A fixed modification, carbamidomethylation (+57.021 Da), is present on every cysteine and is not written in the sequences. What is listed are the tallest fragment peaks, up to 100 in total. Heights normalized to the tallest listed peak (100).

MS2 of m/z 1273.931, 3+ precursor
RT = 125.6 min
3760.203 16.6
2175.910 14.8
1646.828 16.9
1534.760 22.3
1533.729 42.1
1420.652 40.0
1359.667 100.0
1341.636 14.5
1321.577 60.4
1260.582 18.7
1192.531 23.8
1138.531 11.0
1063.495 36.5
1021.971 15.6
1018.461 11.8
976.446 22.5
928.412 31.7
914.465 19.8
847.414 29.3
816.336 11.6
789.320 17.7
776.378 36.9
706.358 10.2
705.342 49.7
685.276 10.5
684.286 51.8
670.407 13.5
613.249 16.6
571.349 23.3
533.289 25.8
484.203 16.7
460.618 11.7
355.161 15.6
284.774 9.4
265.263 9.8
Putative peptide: DGSSVDEVKTELVPEQEEAMLLVEESEAAGDGVETK
Match probability: 0.90
Modified residues: none
Chemical formula: C159H259N39O67S
Intensity explained: 75%
Cleavages seen: 16 of 35
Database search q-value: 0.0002
Protein match: Nuclear autoantigenic sperm protein (Nasp, A0A8C2QDE0)
Location: 389-424
Measured neutral mass: 3818.771 Da
Marked peaks: 1359.667 is b13 | 1321.577 is y13 | 684.286 is int PEQEEA | 705.342 is y7 | 1533.729 is y15 | 1420.652 is y14 | 776.378 is y8 | 1063.495 is y11 | 847.414 is y9 | 533.289 is y5 | 1192.531 is y12 | 976.446 is y10 | 1260.582 is b12 | 789.320 is b8 | 1646.828 is y16 | 484.203 is int PEQE | 613.249 is int PEQEE | 355.161 is int PEQ | 1021.971 is b19++ | 1341.636 is b13-H2O | 1018.461 is b10

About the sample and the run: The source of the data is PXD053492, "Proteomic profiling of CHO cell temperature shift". The material is from Cricetulus griseus. Experimental condition: strain: CHO-K1 (monoclonal antibody producing); material: cells; medium: SFM-II; treatment: temperature shift to 31 °C. The digestion used trypsin. The instrument in this experiment was Orbitrap Eclipse; ions were fragmented by HCD.